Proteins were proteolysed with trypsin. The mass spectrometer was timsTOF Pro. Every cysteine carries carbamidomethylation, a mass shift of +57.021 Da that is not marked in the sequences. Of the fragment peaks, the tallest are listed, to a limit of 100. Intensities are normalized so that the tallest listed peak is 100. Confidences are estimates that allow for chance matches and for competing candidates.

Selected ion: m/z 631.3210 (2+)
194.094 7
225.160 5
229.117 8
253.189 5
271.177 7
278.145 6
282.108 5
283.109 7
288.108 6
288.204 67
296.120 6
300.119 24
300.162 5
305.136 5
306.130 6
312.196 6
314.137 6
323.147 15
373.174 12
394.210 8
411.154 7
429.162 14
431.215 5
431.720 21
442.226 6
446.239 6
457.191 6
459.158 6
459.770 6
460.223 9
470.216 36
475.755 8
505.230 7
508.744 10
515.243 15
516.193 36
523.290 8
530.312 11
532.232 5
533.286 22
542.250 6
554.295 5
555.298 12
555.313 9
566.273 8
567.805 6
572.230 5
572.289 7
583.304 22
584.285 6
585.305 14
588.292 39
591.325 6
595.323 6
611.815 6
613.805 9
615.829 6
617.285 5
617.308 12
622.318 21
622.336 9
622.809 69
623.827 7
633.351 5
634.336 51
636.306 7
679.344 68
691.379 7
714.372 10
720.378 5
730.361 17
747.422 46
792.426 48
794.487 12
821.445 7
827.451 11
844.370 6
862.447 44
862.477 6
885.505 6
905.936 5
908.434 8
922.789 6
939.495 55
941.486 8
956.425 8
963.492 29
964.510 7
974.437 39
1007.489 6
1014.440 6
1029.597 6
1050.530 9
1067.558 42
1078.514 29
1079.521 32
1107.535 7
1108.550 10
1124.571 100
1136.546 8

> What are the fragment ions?
y(2) +LR at 288.204; y(5) +FED at 679.344; y(6) +I at 792.426; y(7) +F at 939.495; y(8) +Q at 1067.558; y(9) +G at 1124.571; b(3) +HGQ at 323.147; b(4) +F at 470.216; b(5) +I at 583.304; b(6) +F at 730.361; b(8) +ED at 974.437; y(2)-NH3 at 271.177; y(4)-NH3 at 515.243; y(8)-NH3 at 1050.530; y(9)-NH3 at 1107.535; b(3)-H2O at 305.136; b(5)-NH3 at 566.273; b(8)-H2O at 956.425; parent-H2O 2+ at 622.318; parent-NH3 2+ at 622.809; internal DL at 229.117; internal GQFI at 446.239; internal IFED at 505.230

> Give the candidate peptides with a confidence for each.
HGQFIFEDLR
Assignment confidence: near certain, 99%